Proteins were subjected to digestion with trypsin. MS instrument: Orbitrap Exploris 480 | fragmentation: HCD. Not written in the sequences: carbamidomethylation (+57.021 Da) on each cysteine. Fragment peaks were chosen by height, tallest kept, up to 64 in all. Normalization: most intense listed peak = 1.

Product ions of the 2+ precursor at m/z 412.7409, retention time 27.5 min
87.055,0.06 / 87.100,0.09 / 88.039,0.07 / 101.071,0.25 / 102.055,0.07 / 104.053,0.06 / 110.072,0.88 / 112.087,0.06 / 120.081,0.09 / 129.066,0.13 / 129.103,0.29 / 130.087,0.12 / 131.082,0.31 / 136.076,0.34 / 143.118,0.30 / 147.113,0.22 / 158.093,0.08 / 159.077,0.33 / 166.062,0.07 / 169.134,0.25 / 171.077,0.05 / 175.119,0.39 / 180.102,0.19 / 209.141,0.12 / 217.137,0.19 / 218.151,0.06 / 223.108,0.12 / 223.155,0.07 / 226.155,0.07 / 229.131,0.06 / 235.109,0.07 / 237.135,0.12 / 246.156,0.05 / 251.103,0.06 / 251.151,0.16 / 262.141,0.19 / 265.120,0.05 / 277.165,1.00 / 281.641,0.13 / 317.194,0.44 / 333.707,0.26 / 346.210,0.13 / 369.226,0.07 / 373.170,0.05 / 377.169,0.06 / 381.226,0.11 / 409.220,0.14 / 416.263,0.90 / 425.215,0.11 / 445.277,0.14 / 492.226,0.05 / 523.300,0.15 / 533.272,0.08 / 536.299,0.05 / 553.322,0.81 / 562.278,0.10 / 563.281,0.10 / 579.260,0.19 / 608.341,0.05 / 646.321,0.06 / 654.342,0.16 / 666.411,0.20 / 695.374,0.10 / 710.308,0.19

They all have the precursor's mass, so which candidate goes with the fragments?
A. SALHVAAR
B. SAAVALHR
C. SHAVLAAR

Best fit: A

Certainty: confident, 99%
Ions assigned: imm(H) = 110.072, imm(R-NH3) = 112.087, a2 = 131.082, y1-NH3 = 158.093, b2 = 159.077, y1 = 175.119, int(HV-CO) = 209.141, int(LH-CO) = 223.155, y2-NH3 = 229.131, int(HV) = 237.135, y2 = 246.156, int(LH) = 251.151, y5++ = 277.165, y3 = 317.194, y6++ = 333.707, y7++ = 369.226, a4 = 381.226, b4 = 409.220, y4 = 416.263, y5-NH3 = 536.299, y5 = 553.322, y6 = 666.411
Apparently also in the isolation window: GASYVGAAK [z=2] - b2 = 129.066, y1 = 147.113, y2 = 218.151, y4 = 346.210, y5 = 445.277, y6 = 608.341, y7 = 695.374